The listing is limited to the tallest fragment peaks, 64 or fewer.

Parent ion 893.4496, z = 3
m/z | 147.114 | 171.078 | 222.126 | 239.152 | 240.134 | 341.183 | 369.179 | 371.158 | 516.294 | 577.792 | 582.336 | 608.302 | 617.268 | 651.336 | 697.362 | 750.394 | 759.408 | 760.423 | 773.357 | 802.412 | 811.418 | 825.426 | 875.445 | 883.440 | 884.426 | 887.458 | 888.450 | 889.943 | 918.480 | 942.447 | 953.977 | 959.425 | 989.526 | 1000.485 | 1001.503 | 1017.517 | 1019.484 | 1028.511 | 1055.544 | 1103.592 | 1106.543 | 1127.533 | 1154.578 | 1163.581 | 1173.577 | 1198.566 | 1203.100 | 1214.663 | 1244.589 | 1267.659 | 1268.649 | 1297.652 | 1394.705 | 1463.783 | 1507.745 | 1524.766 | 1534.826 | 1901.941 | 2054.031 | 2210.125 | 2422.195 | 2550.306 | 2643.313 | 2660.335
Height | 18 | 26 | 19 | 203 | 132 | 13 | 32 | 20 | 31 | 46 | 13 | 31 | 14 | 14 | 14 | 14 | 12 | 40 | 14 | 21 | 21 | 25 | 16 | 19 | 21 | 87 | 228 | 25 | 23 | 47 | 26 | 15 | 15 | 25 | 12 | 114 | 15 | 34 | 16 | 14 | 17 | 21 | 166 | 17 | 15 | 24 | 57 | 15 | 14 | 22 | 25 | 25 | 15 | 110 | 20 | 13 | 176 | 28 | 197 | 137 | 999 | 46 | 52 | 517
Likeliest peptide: QKPDGVFQEDAPVIHQEMIGGLRN [99%]
Precursor error: -0.5 ppm
Intensity explained: 66%
Backbone bonds with an ion: 14 of 23
Species: Homo sapiens
Stretches of unproven order: P3-D4, G5-V6, P12-V13, Q16-E17, M18-I19, G20-N24
Explained peaks:
239.152	b2-H2O
240.134	b2-NH3
341.183	internal-KPD
369.179	internal-PDGV
516.294	y5
577.792	y10++
608.302	b6-NH3
759.408	y14-NH3++
760.423	y7
825.426	y15++
883.440	b8-NH3
887.458	p-H2O+++
889.943	y16++
953.977	y17++
1000.485	y9-NH3
1017.517	y9
1154.578	y10
1203.100	y22-NH3++
1267.659	y11
1463.783	y13
1507.745	b14-NH3
1524.766	b14
1534.826	y14
2054.031	y18
2210.125	y20
2422.195	y22
2550.306	y23

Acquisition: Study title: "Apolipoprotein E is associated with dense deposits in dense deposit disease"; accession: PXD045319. Sample origin: Homo sapiens. Sample details: material: laser-microdissected glomeruli (FFPE kidney biopsy); clinical group: C3 glomerulonephritis. Digest: trypsin.